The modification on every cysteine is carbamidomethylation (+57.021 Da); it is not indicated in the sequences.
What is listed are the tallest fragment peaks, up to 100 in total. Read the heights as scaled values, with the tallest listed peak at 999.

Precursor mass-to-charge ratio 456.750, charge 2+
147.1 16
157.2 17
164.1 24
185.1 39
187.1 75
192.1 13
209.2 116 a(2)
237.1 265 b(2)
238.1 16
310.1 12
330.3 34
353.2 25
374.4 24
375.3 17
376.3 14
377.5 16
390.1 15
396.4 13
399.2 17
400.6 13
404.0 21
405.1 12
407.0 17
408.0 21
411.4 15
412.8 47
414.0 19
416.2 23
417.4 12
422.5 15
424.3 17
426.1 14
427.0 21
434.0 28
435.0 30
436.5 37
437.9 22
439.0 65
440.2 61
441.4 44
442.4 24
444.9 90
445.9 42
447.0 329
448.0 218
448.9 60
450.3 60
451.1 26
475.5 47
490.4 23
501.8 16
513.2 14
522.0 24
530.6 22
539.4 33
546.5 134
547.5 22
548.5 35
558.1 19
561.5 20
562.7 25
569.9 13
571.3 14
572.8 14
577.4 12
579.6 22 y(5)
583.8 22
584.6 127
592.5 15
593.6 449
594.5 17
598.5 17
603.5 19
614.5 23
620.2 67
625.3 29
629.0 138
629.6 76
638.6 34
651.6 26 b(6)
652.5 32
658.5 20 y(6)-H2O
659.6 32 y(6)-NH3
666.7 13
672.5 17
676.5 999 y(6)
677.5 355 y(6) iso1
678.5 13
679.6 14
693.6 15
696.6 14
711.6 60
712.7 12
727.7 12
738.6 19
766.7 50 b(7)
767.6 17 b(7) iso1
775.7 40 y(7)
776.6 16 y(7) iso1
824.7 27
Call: HVPGFIDK
Confidence in the match: high, 99%
Elemental formula: C43H65N11O11
Monoisotopic mass: 911.4865 Da
Share of listed intensity explained: 36%
Bonds covered: 5 of 7
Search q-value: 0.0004
From protein: Glutaredoxin-dependent peroxiredoxin (SELMODRAFT_28066, D8R098)
Residues: 52-59
Measured neutral mass: 911.485 Da

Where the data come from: The sample was taken from Selaginella moellendorffii. The protease here was trypsin. The measurements were made on Orbitrap Fusion Lumos. MS2 resolution: low (0.5 m/z tolerance).